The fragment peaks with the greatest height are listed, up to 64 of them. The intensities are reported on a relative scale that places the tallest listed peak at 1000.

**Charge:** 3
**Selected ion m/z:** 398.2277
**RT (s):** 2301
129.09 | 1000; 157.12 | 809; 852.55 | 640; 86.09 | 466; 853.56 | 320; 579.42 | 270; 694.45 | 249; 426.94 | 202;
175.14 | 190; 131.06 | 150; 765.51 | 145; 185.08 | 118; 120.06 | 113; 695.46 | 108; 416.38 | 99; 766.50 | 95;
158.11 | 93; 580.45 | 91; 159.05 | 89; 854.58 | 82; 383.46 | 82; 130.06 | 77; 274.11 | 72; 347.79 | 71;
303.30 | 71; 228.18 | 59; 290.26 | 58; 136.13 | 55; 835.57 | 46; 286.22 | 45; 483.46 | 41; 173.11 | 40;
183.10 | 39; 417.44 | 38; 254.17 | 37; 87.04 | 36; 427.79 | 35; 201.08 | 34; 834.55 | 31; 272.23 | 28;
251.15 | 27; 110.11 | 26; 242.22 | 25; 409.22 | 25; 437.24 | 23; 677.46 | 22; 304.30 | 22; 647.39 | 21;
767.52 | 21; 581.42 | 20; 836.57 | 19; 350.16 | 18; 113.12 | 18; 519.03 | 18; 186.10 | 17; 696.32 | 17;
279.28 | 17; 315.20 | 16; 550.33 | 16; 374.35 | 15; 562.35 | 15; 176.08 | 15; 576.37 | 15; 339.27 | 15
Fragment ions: 129.09 (a2) | 157.12 (b2) | 852.55 (y7) | 86.09 (L/I immonium) | 853.56 (y7 iso1) | 579.42 (y4) | 694.45 (y5) | 426.94 (y7++) | 175.14 (y1) | 765.51 (y6) | 695.46 (y5 iso1) | 416.38 (y3) | 580.45 (y4 iso1) | 383.46 (y6++) | 347.79 (y5++) | 303.30 (y2) | 228.18 (b3) | 290.26 (y4++) | 136.13 (Y immonium) | 286.22 (y2-NH3) | 483.46 (y8++) | 417.44 (y3 iso1) | 834.55 (y7-H2O) | 677.46 (y5-NH3)
Best match: GVAISADYLKR, probability 99%
PTMs: none; Chemical formula: C53H89N15O16; Calculated mass: 1191.6612 Da; From protein: Uncharacterized protein (TGME49_225690, S8G5U5); Neutral mass: 1191.661 Da

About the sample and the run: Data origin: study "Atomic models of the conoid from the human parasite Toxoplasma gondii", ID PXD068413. Sample species: Toxoplasma gondii. Proteins were proteolysed with trypsin. Which instrument? Orbitrap Eclipse. Low-resolution MS/MS; allow 0.5 m/z on fragment masses.